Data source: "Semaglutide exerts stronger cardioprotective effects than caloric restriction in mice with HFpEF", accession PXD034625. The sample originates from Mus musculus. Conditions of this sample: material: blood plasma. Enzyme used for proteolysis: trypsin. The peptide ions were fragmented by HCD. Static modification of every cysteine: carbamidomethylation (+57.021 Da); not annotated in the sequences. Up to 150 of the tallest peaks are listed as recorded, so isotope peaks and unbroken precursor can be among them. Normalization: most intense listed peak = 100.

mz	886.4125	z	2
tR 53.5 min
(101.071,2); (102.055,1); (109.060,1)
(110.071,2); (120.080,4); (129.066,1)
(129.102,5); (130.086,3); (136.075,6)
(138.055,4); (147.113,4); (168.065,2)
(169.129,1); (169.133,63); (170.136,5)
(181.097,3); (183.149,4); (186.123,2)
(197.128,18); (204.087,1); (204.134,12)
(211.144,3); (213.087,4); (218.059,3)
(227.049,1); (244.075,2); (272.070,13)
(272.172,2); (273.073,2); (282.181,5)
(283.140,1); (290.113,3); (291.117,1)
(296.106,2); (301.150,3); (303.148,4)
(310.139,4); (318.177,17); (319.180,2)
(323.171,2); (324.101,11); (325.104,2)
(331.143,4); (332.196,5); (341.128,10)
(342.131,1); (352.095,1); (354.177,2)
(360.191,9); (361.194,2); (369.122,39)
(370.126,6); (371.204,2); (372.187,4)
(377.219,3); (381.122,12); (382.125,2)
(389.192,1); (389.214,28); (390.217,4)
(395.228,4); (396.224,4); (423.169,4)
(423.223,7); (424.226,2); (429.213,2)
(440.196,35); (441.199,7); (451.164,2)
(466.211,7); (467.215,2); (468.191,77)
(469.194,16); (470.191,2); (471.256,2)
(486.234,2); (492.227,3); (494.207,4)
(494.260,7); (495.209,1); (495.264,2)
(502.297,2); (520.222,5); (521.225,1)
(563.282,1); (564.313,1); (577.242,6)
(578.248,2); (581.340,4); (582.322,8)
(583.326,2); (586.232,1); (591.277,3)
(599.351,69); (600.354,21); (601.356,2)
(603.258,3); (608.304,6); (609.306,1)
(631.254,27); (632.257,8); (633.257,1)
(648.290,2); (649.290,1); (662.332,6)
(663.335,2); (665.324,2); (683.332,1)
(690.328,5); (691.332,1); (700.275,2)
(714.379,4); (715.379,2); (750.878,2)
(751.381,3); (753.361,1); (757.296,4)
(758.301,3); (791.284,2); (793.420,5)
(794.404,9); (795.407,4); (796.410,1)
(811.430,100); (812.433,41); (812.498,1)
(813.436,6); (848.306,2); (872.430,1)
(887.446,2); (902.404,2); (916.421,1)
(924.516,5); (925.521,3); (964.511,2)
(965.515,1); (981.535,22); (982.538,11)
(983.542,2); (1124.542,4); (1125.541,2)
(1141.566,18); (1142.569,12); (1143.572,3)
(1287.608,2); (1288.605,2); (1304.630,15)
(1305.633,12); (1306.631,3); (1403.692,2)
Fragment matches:
147.113,y1 +K
204.134,y2 +G
318.177,y3 +N
389.214,y4 +A
502.297,y5 +I
599.351,y6 +P
714.379,y7 +D
811.430,y8 +P
924.516,y9 +I
981.535,y10 +G
1141.566,y11 +C
1304.630,y12 +Y
1403.692,y13 +V
750.878,y14^2 +P
272.070,b2 +CQ[Ammonia-loss]
369.122,b3 +P
468.191,b4 +V
631.254,b5 +Y
791.284,b6 +C
848.306,b7 +G
129.102,y1-H2O
130.086,y1-NH3
186.123,y2-H2O
301.150,y3-NH3
371.204,y4-H2O
372.187,y4-NH3
582.322,y6-NH3
793.420,y8-H2O
794.404,y8-NH3
964.511,y10-NH3
1124.542,y11-NH3
1287.608,y12-NH3
352.095,b3-NH3
451.164,b4-NH3
244.075,a2
341.128,a3
440.196,a4
603.258,a5
169.133,PV-CO internal
183.149,IP-CO internal
197.128,PV internal
211.144,IP internal
213.087,PD internal
218.059,CG internal
282.181,PIA internal
296.106,YC-CO internal
310.139,PDP internal
324.101,YC internal
331.143,CGI internal
360.191,PVY internal
381.122,YCG internal
396.224,PIAN internal
423.169,VYC internal
423.223,IPDP internal
494.207,YCGI internal
494.260,PDPIA internal
520.222,PVYC internal
577.242,PVYCG internal
608.304,PDPIAN internal
690.328,PVYCGI internal
136.075,Y immonium
170.136,PV-CO internal 13C
273.073,b2 13C
319.180,y3 13C
325.104,YC internal 13C
342.131,a3 13C
361.194,PVY internal 13C
370.126,b3 13C
382.125,YCG internal 13C
390.217,y4 13C
424.226,IPDP internal 13C
441.199,a4 13C
469.194,b4 13C
495.209,YCGI internal 13C
495.264,PDPIA internal 13C
521.225,PVYC internal 13C
578.248,PVYCG internal 13C
583.326,y6-NH3 13C
600.354,y6 13C
601.356,y6 13C2
609.306,PDPIAN internal 13C
632.257,b5 13C
633.257,b5 13C2
691.332,PVYCGI internal 13C
715.379,y7 13C
751.381,y14^2 13C
795.407,y8-NH3 13C
796.410,y8-NH3 13C2
812.433,y8 13C
813.436,y8 13C2
925.521,y9 13C
965.515,y10-NH3 13C
982.538,y10 13C
983.542,y10 13C2
1125.541,y11-NH3 13C
1142.569,y11 13C
1143.572,y11 13C2
1288.605,y12-NH3 13C
1305.633,y12 13C
1306.631,y12 13C2
Likeliest peptide: CQ[Ammonia-loss]PVYCGIPDPIANGK, 90%
Elemental formula: C77H118N20O24S2 | Monoisotopic mass: 1770.8069 Da | Share of listed intensity explained: 89% | Cleavages seen: 14 of 15 | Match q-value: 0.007 | Observed mass: 1770.810 Da | Stretches of unproven order: C1-Q2